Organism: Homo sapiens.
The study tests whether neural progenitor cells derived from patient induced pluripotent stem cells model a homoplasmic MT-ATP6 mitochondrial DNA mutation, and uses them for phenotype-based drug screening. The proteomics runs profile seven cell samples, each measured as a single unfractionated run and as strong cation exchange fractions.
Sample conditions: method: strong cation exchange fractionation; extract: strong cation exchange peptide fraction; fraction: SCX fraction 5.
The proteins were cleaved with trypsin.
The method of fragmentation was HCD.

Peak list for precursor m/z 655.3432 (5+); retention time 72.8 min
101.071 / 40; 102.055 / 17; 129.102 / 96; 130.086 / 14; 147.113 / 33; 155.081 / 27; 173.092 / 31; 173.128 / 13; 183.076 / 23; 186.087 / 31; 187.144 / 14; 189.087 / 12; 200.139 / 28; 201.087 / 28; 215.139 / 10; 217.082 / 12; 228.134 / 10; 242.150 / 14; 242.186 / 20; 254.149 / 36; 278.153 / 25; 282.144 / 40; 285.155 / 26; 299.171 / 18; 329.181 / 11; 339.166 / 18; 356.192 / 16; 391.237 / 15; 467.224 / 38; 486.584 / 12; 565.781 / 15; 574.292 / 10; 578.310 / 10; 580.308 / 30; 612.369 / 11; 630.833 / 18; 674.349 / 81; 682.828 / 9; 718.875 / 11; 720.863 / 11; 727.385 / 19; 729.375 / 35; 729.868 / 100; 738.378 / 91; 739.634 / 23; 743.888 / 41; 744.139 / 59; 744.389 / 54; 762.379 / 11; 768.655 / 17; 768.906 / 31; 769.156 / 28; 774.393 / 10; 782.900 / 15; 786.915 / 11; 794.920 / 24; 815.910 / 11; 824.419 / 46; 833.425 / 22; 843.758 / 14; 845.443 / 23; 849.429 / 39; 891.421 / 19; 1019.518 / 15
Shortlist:
  EAVGQLKPTGKEDTQTLQSLQKENQELMK at M+1 (highly likely, 90%)
Calculated mass: 3270.6766 Da; Share of listed intensity explained: 69%; Source protein: Nestin (NES, P48681); Residues: 609-637; Organism: Homo sapiens
Labelled peaks: Imm-Q 101.071 | a_1 102.055 | y_1-H2O 129.102 | y_1-NH3 130.086 | y_1 147.113 | a_2 173.092 | b_2-H2O 183.076 | int. GQ 186.087 | int. TL-CO 187.144 | int. DT-CO 189.087 | b_2 201.087 | int. TL 215.139 | int. DT 217.082 | int. AVG 228.134 | int. QL 242.150 | int. LK 242.186 | y_2 278.153 | b_3-H2O 282.144 | int. VGQ 285.155 | int. GQL 299.171 | int. LQS 329.181 | b_4-H2O 339.166 | int. AVGQ 356.192 | y_3 391.237 | b_5-H2O 467.224 | y_9-NH3++ 565.781 | y_9++ 574.292 | b_6-H2O 580.308 | y_10++ 630.833 | y_11++ 674.349 | b_14-H2O++ 718.875 | y_12-H2O++ 729.375 | y_12-NH3++ 729.868 | y_12++ 738.378 | y_6 762.379 | b_15-H2O++ 782.900 | y_13++ 794.920 | b_16-H2O++ 833.425 | y_14++ 845.443 | y_22+++ 849.429 | y_7 891.421 | y_8 1019.518